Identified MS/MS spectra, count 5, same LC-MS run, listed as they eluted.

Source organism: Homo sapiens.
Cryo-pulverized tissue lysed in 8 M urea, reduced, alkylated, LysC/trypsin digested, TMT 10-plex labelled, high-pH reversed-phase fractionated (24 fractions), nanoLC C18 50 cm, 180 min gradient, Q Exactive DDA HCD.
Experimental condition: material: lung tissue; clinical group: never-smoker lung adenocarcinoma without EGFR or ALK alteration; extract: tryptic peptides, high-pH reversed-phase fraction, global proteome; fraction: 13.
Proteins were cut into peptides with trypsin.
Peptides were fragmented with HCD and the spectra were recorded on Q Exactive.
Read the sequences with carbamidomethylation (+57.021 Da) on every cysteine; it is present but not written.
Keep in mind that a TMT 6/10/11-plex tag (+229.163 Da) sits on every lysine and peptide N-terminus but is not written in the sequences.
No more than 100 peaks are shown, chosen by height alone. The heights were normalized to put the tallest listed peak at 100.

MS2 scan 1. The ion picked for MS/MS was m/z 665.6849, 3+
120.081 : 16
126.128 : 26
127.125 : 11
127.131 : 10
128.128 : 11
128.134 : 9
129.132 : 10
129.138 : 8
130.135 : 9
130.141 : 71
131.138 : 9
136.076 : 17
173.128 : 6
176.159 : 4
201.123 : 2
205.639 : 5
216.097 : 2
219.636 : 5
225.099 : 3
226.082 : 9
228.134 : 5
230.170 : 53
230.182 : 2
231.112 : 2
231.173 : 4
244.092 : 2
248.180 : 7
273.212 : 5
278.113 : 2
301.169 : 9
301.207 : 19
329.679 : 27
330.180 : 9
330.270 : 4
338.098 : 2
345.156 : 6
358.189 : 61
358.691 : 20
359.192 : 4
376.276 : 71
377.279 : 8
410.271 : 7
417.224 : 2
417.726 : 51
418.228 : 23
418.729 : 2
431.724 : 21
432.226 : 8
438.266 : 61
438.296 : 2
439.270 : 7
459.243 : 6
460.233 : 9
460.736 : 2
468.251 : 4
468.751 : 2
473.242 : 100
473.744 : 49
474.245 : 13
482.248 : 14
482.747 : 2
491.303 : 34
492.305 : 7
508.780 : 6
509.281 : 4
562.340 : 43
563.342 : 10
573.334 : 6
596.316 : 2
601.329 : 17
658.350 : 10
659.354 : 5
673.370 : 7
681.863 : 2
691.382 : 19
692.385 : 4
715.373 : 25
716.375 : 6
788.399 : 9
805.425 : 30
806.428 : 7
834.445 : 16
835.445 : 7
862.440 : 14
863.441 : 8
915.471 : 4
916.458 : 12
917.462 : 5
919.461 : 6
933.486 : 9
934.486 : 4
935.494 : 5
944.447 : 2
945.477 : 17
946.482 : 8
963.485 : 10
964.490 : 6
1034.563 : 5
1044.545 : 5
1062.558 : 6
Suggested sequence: AHYGGFTVQNEAN(+0.98)K
Estimated confidence: firm
Could also be: none found
Modifications: deamidation on N13
Precursor mass error: +3.3 ppm
Bonds covered: 13 of 13
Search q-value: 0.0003
Residues the ladder does not order: none
Interpreted peaks:
* 473.242 = b7-H2O^2
* 376.276 = y1
* 130.141 = tag reporter
* 358.189 = b5^2
* 438.266 = b2
* 230.170 = whole tag
* 473.744 = b7-H2O^2 isotope
* 562.340 = y3
* 491.303 = y2
* 805.425 = y5
* 329.679 = b4^2
* 126.128 = tag reporter
* 715.373 = b5
* 431.724 = b6^2
* 358.691 = b5^2 isotope
* 691.382 = y4
* 301.207 = b1
* 136.076 = immonium Y
* 945.477 = b7-H2O
* 601.329 = b3
* 120.081 = immonium F
* 834.445 = a6
* 862.440 = b6
* 482.248 = b7^2
* 474.245 = b7-H2O^2 2nd isotope
* 916.458 = y6-NH3
* 128.128 = tag reporter
* 127.125 = tag reporter
* 563.342 = y3 isotope
* 658.350 = b4
* 963.485 = b7
* 127.131 = tag reporter
* 129.132 = tag reporter
* 130.135 = tag reporter
* 131.138 = tag reporter
* 226.082 = int(NE-H2O)
* 933.486 = y6
* 128.134 = tag reporter
* 330.180 = b4^2 isotope
* 301.169 = b3^2
* 788.399 = y5-NH3
* 432.226 = b6^2 isotope
* 377.279 = y1 isotope
* 946.482 = b7-H2O isotope
* 863.441 = b6 isotope
* 129.138 = tag reporter
* 439.270 = b2 isotope
* 410.271 = a2
* 835.445 = a6 isotope
* 673.370 = y4-H2O
* 806.428 = y5 isotope
* 492.305 = y2 isotope
* 716.375 = b5 isotope
* 173.128 = int(TV-CO)
* 1062.558 = b8
* 964.490 = b7 isotope
* 573.334 = a3
* 228.134 = int(VQ)
* 659.354 = b4 isotope
* 273.212 = a1
* 935.494 = a7
* 1034.563 = a8
* 219.636 = b2^2
* 1044.545 = b8-H2O
* 917.462 = y6-NH3 isotope
* 934.486 = y6 isotope
* 231.173 = whole tag isotope
* 359.192 = b5^2 2nd isotope
* 915.471 = y6-H2O
* 692.385 = y4 isotope
* 216.097 = int(NE-CO)
* 278.113 = int(YGG)
* 244.092 = int(NE)
* 482.747 = b7^2 isotope
* 201.123 = int(TV)

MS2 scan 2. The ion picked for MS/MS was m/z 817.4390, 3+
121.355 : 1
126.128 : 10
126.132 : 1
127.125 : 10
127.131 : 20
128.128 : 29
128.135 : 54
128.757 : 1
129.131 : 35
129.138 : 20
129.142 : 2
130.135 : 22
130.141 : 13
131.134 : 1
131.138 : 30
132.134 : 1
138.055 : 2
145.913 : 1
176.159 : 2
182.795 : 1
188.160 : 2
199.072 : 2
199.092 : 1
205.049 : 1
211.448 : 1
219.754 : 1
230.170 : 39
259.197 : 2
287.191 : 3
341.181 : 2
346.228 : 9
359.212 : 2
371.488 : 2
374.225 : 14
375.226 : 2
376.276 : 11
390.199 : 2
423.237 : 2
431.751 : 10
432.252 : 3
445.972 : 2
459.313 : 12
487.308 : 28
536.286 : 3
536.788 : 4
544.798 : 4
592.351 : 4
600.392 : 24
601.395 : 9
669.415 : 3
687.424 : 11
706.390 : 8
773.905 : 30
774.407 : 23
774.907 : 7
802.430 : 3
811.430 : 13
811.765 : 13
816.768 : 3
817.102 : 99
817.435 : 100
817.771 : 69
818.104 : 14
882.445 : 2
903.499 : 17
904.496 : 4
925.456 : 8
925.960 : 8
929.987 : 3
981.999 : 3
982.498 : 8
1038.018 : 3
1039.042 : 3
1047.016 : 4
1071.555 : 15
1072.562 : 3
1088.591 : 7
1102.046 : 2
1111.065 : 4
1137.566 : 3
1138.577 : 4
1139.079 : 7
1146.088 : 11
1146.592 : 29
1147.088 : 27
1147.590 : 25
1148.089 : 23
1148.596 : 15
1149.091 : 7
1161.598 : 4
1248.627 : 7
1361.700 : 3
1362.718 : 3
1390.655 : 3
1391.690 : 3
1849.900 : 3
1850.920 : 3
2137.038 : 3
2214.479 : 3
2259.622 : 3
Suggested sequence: GSLISTDSGNSLPERNSEK isolated at M+1
Estimated confidence: firm
Could also be: none found
Modifications: only the fixed ones
Bonds covered: 13 of 18
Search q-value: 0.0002
Residues the ladder does not order: T6-D7, S8-N10, P13-E14, S17-E18
Interpreted peaks:
* 817.435 = precursor^3 isotope
* 817.102 = precursor^3
* 817.771 = precursor^3 2nd isotope
* 128.135 = tag reporter
* 230.170 = whole tag
* 129.131 = tag reporter
* 773.905 = y12^2
* 131.138 = tag reporter
* 128.128 = tag reporter
* 487.308 = b3
* 600.392 = b4
* 774.407 = y12^2 isotope
* 130.135 = tag reporter
* 127.131 = tag reporter
* 129.138 = tag reporter
* 903.499 = b7
* 1071.555 = y7-NH3
* 374.225 = b2
* 818.104 = precursor^3 3rd isotope
* 811.765 = precursor-NH3^3 isotope
* 811.430 = precursor-NH3^3
* 130.141 = tag reporter
* 459.313 = a3
* 376.276 = y1
* 687.424 = b5
* 126.128 = tag reporter
* 127.125 = tag reporter
* 431.751 = y5^2
* 346.228 = a2
* 601.395 = b4 isotope
* 925.456 = y15^2
* 925.960 = y15^2 isotope
* 982.498 = y16^2 isotope
* 706.390 = y4
* 1088.591 = y7
* 774.907 = y12^2 2nd isotope
* 1248.627 = b11
* 544.798 = y7^2
* 904.496 = b7 isotope
* 1161.598 = b10
* 536.788 = y7-NH3^2 isotope
* 592.351 = y3
* 287.191 = b1
* 1849.900 = y15
* 432.252 = y5^2 isotope
* 1361.700 = b12
* 981.999 = y16^2
* 1072.562 = y7-NH3 isotope
* 669.415 = b5-H2O
* 536.286 = y7-NH3^2
* 129.142 = tag reporter
* 259.197 = a1
* 423.237 = y5-NH3^2
* 375.226 = b2 isotope
* 131.134 = tag reporter
* 126.132 = tag reporter

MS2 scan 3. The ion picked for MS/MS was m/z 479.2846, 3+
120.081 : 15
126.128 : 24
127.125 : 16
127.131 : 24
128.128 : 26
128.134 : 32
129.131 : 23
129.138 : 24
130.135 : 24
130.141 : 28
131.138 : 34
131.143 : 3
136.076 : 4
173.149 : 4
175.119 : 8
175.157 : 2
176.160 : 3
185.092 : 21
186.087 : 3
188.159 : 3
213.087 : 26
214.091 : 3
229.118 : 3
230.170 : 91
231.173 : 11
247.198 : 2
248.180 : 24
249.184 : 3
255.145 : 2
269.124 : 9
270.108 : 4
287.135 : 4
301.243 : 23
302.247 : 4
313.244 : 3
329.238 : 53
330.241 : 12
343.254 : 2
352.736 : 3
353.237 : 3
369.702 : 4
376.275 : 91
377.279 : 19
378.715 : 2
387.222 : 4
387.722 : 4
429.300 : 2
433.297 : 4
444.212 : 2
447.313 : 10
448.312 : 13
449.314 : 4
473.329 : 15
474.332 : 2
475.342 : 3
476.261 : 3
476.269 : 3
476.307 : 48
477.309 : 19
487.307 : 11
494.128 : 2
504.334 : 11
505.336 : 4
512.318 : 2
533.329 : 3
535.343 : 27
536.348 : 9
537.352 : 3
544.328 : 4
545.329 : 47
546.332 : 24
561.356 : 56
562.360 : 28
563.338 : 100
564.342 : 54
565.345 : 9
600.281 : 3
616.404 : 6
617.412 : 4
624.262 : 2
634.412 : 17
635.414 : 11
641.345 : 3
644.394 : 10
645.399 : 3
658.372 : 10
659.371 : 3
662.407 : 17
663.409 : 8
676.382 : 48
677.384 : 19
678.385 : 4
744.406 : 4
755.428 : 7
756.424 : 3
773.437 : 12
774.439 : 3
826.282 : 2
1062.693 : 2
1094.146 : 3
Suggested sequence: VFSVPDGQK isolated at M+1
Estimated confidence: firm
Could also be: none found
Modifications: only the fixed ones
Bonds covered: 8 of 8
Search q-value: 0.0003
Residues the ladder does not order: none
Interpreted peaks:
* 563.338 = b3
* 230.170 = whole tag
* 376.275 = y1
* 561.356 = y3
* 564.342 = b3 isotope
* 329.238 = b1
* 676.382 = y4
* 476.307 = b2
* 545.329 = b3-H2O
* 131.138 = tag reporter
* 128.134 = tag reporter
* 130.141 = tag reporter
* 562.360 = y3 isotope
* 535.343 = a3
* 213.087 = int(PD)
* 128.128 = tag reporter
* 127.131 = tag reporter
* 546.332 = b3-H2O isotope
* 130.135 = tag reporter
* 126.128 = tag reporter
* 129.138 = tag reporter
* 129.131 = tag reporter
* 301.243 = a1
* 185.092 = int(PD-CO)
* 477.309 = b2 isotope
* 677.384 = y4 isotope
* 377.279 = y1 isotope
* 634.412 = a4
* 662.407 = b4
* 127.125 = tag reporter
* 120.081 = immonium F
* 448.312 = a2
* 330.241 = b1 isotope
* 773.437 = y5
* 487.307 = y2-NH3
* 504.334 = y2
* 231.173 = whole tag isotope
* 635.414 = a4 isotope
* 644.394 = b4-H2O
* 658.372 = y4-H2O
* 536.348 = a3 isotope
* 565.345 = b3 2nd isotope
* 663.409 = b4 isotope
* 755.428 = y5-H2O
* 449.314 = a2 isotope
* 270.108 = int(PDG)
* 302.247 = a1 isotope
* 505.336 = y2 isotope
* 544.328 = y3-NH3
* 387.722 = y5^2 isotope
* 678.385 = y4 2nd isotope
* 387.222 = y5^2
* 774.439 = y5 isotope
* 645.399 = b4-H2O isotope
* 214.091 = int(PD) isotope
* 131.143 = tag reporter
* 186.087 = int(GQ)
* 659.371 = y4-H2O isotope
* 537.352 = a3 2nd isotope

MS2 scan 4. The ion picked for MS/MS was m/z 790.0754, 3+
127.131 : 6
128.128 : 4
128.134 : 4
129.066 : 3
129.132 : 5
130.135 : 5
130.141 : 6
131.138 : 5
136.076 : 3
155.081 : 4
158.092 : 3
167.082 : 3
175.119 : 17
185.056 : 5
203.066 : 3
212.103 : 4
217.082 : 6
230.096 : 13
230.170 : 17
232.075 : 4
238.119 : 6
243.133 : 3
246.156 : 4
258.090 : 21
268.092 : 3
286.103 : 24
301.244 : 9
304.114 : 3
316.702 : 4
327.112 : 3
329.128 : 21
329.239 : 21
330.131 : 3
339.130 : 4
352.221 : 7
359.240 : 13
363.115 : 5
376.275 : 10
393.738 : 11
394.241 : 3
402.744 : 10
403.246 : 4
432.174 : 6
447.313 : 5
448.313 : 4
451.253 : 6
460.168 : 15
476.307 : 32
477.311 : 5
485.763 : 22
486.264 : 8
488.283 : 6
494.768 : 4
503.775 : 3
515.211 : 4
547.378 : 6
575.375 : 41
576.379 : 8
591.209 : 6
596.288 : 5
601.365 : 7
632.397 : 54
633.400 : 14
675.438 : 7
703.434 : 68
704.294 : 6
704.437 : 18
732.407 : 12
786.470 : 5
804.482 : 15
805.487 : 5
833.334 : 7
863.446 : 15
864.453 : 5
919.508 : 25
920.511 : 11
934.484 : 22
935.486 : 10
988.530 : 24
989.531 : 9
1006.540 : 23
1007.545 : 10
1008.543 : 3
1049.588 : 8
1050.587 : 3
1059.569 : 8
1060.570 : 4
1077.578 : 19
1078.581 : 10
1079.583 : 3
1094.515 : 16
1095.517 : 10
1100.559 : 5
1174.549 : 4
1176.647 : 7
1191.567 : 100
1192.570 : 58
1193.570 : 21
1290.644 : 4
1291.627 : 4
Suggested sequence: VFVGATDSAVPCAMMLELAR isolated at M+1
Estimated confidence: firm
Could also be: none found
Modifications: only the fixed ones
Bonds covered: 19 of 19
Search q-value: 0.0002
Residues the ladder does not order: none
Interpreted peaks:
* 1191.567 = y10
* 703.434 = b5
* 1192.570 = y10 isotope
* 632.397 = b4
* 575.375 = b3
* 476.307 = b2
* 919.508 = b7
* 286.103 = int(TDS-H2O)
* 988.530 = b8-H2O
* 1006.540 = b8
* 934.484 = y8
* 329.239 = b1
* 258.090 = int(PC)
* 1193.570 = y10 2nd isotope
* 329.128 = int(PCA)
* 1077.578 = b9
* 704.437 = b5 isotope
* 175.119 = y1
* 230.170 = whole tag
* 1094.515 = y9
* 460.168 = int(PCAM)
* 804.482 = b6
* 863.446 = y7
* 633.400 = b4 isotope
* 230.096 = int(PC-CO)
* 359.240 = y3
* 732.407 = y6
* 920.511 = b7 isotope
* 1095.517 = y9 isotope
* 1078.581 = b9 isotope
* 935.486 = y8 isotope
* 1007.545 = b8 isotope
* 301.244 = a1
* 989.531 = b8-H2O isotope
* 1059.569 = b9-H2O
* 1049.588 = a9
* 576.379 = b3 isotope
* 601.365 = y5
* 1176.647 = b10
* 675.438 = a5
* 127.131 = tag reporter
* 591.209 = int(PCAMM)
* 130.141 = tag reporter
* 704.294 = int(PCAMML)
* 488.283 = y4
* 217.082 = int(TD)
* 547.378 = a3
* 864.453 = y7 isotope
* 129.132 = tag reporter
* 477.311 = b2 isotope
* 596.288 = y10^2
* 363.115 = int(CAM)
* 185.056 = int(DS-H2O)
* 131.138 = tag reporter
* 786.470 = b6-H2O
* 805.487 = b6 isotope
* 130.135 = tag reporter
* 1060.570 = b9-H2O isotope
* 232.075 = int(CA)
* 128.128 = tag reporter
* 128.134 = tag reporter
* 1290.644 = y11
* 246.156 = y2
* 1174.549 = y10-NH3
* 1079.583 = b9 2nd isotope
* 304.114 = int(TDS)
* 1050.587 = a9 isotope
* 243.133 = int(LE)
* 158.092 = y1-NH3
* 129.066 = int(GA)
* 330.131 = int(PCA) isotope
* 1008.543 = b8 2nd isotope
* 203.066 = int(DS)

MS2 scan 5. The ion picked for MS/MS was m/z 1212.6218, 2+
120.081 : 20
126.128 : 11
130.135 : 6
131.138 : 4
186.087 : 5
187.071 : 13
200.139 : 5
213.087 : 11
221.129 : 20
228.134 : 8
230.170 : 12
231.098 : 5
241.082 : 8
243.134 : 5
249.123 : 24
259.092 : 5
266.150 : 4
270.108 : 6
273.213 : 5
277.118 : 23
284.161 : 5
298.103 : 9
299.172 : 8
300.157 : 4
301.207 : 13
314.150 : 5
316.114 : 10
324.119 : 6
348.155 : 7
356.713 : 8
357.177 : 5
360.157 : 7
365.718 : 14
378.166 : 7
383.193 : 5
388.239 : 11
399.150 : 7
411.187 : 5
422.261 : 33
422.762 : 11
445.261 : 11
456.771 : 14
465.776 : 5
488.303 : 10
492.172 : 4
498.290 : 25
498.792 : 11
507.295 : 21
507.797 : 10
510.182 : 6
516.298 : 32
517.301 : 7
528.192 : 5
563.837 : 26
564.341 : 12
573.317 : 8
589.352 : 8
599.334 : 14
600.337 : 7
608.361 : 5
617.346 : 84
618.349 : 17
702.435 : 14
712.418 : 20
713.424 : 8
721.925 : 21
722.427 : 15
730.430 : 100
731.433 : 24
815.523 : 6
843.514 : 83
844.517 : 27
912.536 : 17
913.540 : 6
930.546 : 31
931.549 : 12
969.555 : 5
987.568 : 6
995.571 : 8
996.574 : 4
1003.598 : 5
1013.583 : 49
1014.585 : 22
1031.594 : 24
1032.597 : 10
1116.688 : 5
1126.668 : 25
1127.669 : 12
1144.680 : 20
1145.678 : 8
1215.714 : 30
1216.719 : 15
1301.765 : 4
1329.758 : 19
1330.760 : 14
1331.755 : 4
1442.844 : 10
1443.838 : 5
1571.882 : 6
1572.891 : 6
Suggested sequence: ASGATILSTLANLEGEETFEAA
Estimated confidence: firm
Could also be: none found
Modifications: only the fixed ones
Precursor mass error: +0.8 ppm
Bonds covered: 14 of 21
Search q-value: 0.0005
Peptide ends: one end was not made by the enzyme
Residues the ladder does not order: G15-A22
Interpreted peaks:
* 730.430 = b6
* 617.346 = b5
* 843.514 = b7
* 1013.583 = b9-H2O
* 516.298 = b4
* 930.546 = b8
* 1215.714 = b11
* 844.517 = b7 isotope
* 1126.668 = b10-H2O
* 498.290 = b4-H2O
* 731.433 = b6 isotope
* 249.123 = int(TF)
* 1031.594 = b9
* 277.118 = int(FE)
* 1014.585 = b9-H2O isotope
* 221.129 = int(TF-CO)
* 1144.680 = b10
* 120.081 = immonium F
* 712.418 = b6-H2O
* 1329.758 = b12
* 618.349 = b5 isotope
* 912.536 = b8-H2O
* 1216.719 = b11 isotope
* 702.435 = a6
* 1330.760 = b12 isotope
* 599.334 = b5-H2O
* 187.071 = int(EG)
* 301.207 = b1
* 1127.669 = b10-H2O isotope
* 230.170 = whole tag
* 931.549 = b8 isotope
* 388.239 = b2
* 126.128 = tag reporter
* 445.261 = b3
* 213.087 = int(ET-H2O)
* 488.303 = a4
* 316.114 = int(EGE)
* 1442.844 = b13
* 1032.597 = b9 isotope
* 298.103 = int(EGE-H2O)
* 589.352 = a5
* 241.082 = int(EE-H2O)
* 1145.678 = b10 isotope
* 299.172 = int(LAN)
* 713.424 = b6-H2O isotope
* 228.134 = int(NL)
* 348.155 = int(FEA)
* 378.166 = int(ETF)
* 360.157 = int(ETF-H2O)
* 517.301 = b4 isotope
* 600.337 = b5-H2O isotope
* 1571.882 = b14
* 130.135 = tag reporter
* 913.540 = b8-H2O isotope
* 815.523 = a7
* 1572.891 = b14 isotope
* 357.177 = int(NLE)
* 243.134 = int(LE)
* 273.213 = a1
* 200.139 = int(NL-CO)
* 259.092 = int(EE)
* 1003.598 = a9
* 231.098 = int(ET)
* 186.087 = int(AN)
* 1443.838 = b13 isotope
* 1116.688 = a10
* 1331.755 = b12 2nd isotope
* 131.138 = tag reporter
* 300.157 = int(LEG)
* 1301.765 = a12